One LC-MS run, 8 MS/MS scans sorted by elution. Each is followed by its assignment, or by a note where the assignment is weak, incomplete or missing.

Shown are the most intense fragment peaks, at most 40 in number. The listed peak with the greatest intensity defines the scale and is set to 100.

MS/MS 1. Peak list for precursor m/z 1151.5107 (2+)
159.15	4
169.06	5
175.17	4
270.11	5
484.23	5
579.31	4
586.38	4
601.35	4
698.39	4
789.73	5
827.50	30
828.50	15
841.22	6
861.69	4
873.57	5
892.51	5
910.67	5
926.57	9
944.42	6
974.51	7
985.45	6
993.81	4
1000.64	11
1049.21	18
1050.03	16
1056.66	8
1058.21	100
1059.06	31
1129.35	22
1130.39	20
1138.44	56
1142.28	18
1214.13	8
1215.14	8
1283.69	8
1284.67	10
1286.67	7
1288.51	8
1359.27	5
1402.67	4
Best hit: SVPATVDDDDDDNDPENRIAK picked at isotope +1 - high, 90%
Formula: C92H145N27O42; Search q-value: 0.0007; Measured neutral mass: 2301.007 Da (M+1 peak)
Peak identities: 1058.21 -> y19^2+; 827.50 -> y7; 1142.28 -> precursor-18^2+; 1049.21 -> y19-18^2+; 828.50 -> y7 isotope; 1000.64 -> y18-18^2+; 1056.66 -> y9; 1286.67 -> y11; 169.06 -> b2-18; 159.15 -> a2; 586.38 -> y10^2+; 601.35 -> y5

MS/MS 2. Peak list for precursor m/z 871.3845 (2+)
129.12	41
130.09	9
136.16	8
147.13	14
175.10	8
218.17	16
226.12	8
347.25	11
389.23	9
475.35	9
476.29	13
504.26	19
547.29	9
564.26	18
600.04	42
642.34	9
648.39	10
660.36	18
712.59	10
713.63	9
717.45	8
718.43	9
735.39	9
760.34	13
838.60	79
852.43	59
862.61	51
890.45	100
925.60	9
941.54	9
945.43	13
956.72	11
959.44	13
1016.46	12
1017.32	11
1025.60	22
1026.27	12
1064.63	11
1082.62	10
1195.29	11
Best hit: KMEDGVGC[Dioxidation]LETAEEAK - high, 90%
Formula: C69H116N18O30S2; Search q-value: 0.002; Measured neutral mass: 1740.754 Da
Peak identities: 890.45 -> y8; 852.43 -> b8; 862.61 -> precursor-18^2+; 129.12 -> y1-18; 1025.60 -> y9; 504.26 -> b4; 660.36 -> b6; 218.17 -> y2; 147.13 -> y1; 476.29 -> y4; 760.34 -> y7-17; 347.25 -> y3; 648.39 -> y6; 1082.62 -> y10; 642.34 -> b6-18; 547.29 -> y5; 389.23 -> b3; 717.45 -> b7

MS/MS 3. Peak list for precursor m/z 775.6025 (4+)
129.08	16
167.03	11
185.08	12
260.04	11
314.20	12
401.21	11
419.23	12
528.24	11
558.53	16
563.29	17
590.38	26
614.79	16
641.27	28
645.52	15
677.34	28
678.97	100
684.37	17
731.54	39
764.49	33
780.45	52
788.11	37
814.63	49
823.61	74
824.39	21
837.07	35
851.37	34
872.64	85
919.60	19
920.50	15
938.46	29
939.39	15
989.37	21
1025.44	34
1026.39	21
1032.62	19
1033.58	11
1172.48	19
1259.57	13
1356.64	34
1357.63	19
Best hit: SS[Phospho]PKEELHPTASSQLAPSFSSSSSSSSGPR - low, 55%; alternatively S[Phospho]SPKEELHPTASSQLAPSFSSSSSSSSGPR - very low, 15%; alternatively SSPKEELHPTAS[Phospho]SQLAPSFSSSSSSSSGPR - very low, 10%; alternatively SSPKEELHPT[Phospho]ASSQLAPSFSSSSSSSSGPR - very low, 5%
Measured neutral mass: 3098.381 Da
Peak identities for the leading candidate: 678.97 -> y14^2+; 872.64 -> b16^2+; 823.61 -> b16-98^2+; 780.45 -> b14^2+; 731.54 -> b14-98^2+; 788.11 -> b15-98^2+ or y24^3+; 837.07 -> b15^2+; 1025.44 -> y11; 851.37 -> y9 or b7; 1356.64 -> y14; 764.49 -> y8; 938.46 -> y10; 677.34 -> y7; 590.38 -> y6; 1026.39 -> y11 isotope; 989.37 -> b19-98^2+; 1357.63 -> y14 isotope; 1172.48 -> y12; 1032.62 -> b20-98^2+; 558.53 -> b15^3+; 939.39 -> y10 isotope; 1259.57 -> y13

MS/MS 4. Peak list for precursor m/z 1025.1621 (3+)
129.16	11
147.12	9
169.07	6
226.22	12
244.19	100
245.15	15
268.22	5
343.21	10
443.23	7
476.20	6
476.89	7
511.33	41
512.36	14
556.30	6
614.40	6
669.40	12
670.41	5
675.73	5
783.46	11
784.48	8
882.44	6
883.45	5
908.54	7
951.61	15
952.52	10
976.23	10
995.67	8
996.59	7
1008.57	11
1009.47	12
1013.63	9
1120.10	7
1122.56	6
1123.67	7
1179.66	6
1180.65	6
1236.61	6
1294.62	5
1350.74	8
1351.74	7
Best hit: AINGSM[Oxidation]GPATLNTSSSSEGGGGGGGPANGTPAVPK picked at isotope +2 - moderate, 75%; alternatively AIN[Deamidated]GSM[Oxidation]GPATLNTSSSSEGGGGGGGPANGTPAVPK picked at isotope +1 - very low, 5%
Measured neutral mass: 3072.464 Da (M+2 peak)
Peak identities for the leading candidate: 244.19 -> y2; 511.33 -> y5; 951.61 -> y10; 512.36 -> y5 isotope; 669.40 -> y7; 226.22 -> y2-18; 129.16 -> y1-18; 783.46 -> y8; 1008.57 -> y11; 952.52 -> y10 isotope; 343.21 -> y3; 147.12 -> y1; 1350.74 -> y17; 1351.74 -> y17 isotope; 1120.10 -> y26-18^2+; 443.23 -> b5; 1236.61 -> y15; 476.20 -> y10^2+; 1122.56 -> y13; 1179.66 -> y14; 675.73 -> y17^2+; 670.41 -> y7 isotope

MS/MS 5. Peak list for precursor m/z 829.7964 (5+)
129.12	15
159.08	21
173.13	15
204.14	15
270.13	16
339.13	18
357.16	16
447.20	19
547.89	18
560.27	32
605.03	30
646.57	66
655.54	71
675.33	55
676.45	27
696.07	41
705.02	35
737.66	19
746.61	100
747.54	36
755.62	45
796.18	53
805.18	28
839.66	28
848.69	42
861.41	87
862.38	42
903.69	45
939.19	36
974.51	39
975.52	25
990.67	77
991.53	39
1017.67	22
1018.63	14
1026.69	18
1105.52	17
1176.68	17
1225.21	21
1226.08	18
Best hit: TNHIGHTGYLNTVTVSPDGSLCASGGKDGQAMLWDLNEGK picked at isotope +1 - high, 90%
Formula: C176H275N51O61S2; Measured neutral mass: 4143.946 Da (M+1 peak)
Peak identities: 746.61 -> y22^3+; 861.41 -> y7; 655.54 -> b12^2+; 675.33 -> y6; 755.62 -> b14^2+; 903.69 -> y17^2+; 848.69 -> b16^2+; 862.38 -> y7 isotope; 974.51 -> y8; 939.19 -> y18^2+; 705.02 -> b13^2+; 560.27 -> y5; 605.03 -> b11^2+; 805.18 -> b15^2+; 676.45 -> y6 isotope; 975.52 -> y8 isotope; 1017.67 -> b20-18^2+ or y30^3+; 1225.21 -> y24^2+; 159.08 -> imm W; 447.20 -> y4; 1026.69 -> b20^2+; 547.89 -> b10^2+; 1176.68 -> y10 or y23^2+; 1105.52 -> y9; 204.14 -> y2; 129.12 -> y1-18

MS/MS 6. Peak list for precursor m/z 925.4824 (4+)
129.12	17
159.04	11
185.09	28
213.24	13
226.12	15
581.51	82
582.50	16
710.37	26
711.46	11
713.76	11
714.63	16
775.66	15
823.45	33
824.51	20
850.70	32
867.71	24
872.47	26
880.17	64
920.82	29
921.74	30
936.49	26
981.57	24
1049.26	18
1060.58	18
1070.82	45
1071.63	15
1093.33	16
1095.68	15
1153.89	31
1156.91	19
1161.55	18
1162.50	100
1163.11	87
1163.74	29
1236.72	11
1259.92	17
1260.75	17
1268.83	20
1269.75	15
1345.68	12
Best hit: LVPLEHGEIHTSLINGRPSADDPSPQLLEFTSAR picked at isotope +2 - moderate, 80%; alternatively LVPLEHGEIHTSLIN[Deamidated]GRPSADDPSPQLLEFTSAR picked at isotope +1 - very low, 10%
Measured neutral mass: 3697.900 Da (M+2 peak)
Peak identities for the leading candidate: 1162.50 -> y32^3+; 581.51 -> y10^2+ or y5; 823.45 -> y7; 920.82 -> precursor-18^4+; 185.09 -> a2; 936.49 -> y8; 710.37 -> y6; 867.71 -> y16^2+; 824.51 -> y7 isotope; 1268.83 -> b24^2+; 1049.26 -> y29^3+; 1161.55 -> y10; 213.24 -> b2; 1345.68 -> y12; 711.46 -> y6 isotope

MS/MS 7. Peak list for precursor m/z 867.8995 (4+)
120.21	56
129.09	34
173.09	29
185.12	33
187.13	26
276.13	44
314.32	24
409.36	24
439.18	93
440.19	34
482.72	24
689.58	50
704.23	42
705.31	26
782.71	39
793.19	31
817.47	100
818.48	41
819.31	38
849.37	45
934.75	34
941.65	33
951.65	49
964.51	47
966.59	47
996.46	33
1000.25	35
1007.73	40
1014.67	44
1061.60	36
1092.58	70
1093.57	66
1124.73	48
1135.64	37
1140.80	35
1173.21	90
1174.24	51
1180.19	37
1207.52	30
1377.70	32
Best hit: unknown
Measured neutral mass: 3467.569 Da

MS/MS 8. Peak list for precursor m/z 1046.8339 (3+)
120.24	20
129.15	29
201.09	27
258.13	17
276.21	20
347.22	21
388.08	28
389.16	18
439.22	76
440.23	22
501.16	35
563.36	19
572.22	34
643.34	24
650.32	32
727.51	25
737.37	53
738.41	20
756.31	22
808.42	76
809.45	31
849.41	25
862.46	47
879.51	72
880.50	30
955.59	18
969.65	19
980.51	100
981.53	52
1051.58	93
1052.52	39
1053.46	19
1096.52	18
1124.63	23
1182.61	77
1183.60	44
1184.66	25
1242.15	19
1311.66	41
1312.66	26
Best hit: DIKEKLC[Dioxidation]YVALDFEQEMATAASSSSLEK - moderate, 70%
Measured neutral mass: 3137.480 Da
Peak identities: 980.51 -> y10; 1051.58 -> y11; 1182.61 -> y12; 808.42 -> y8; 879.51 -> y9; 737.37 -> y7; 981.53 -> y10 isotope; 862.46 -> b7; 1183.60 -> y12 isotope; 1311.66 -> y13; 1052.52 -> y11 isotope; 650.32 -> y6; 809.45 -> y8 isotope; 880.50 -> y9 isotope; 129.15 -> y1-18; 201.09 -> a2; 1312.66 -> y13 isotope; 727.51 -> b6; 849.41 -> y16-18^2+; 1124.63 -> b9; 276.21 -> y2; 120.24 -> imm F; 738.41 -> y7 isotope; 563.36 -> y5; 1096.52 -> a9; 258.13 -> y2-18

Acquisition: The sample derives from Mus musculus. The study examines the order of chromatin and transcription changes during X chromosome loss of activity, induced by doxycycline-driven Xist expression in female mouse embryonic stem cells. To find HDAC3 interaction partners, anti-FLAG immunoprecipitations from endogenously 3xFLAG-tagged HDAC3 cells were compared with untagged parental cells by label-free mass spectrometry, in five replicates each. The sample: strain: TX1072 female embryonic stem cell line or derived clone; material: embryonic stem cell nuclear extract; extract: anti-FLAG immunoprecipitation, on-bead digest. The peptides result from digestion with trypsin. How were the spectra acquired? On Orbitrap Fusion, using HCD. The fragment scans are low resolution (about ±0.5 m/z).